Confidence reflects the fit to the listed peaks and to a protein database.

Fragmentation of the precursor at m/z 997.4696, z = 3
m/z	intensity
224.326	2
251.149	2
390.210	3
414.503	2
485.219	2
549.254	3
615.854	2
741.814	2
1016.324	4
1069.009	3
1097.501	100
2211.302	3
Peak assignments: 390.210 y3 +SQR, 1097.501 y9, 549.254 y9^2
Putative IDs:
1) EDAESYLGESVTEAVITVPAYFNDSQR [0.60]

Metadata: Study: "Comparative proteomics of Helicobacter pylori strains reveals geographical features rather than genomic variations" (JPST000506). The sample was digested using trypsin.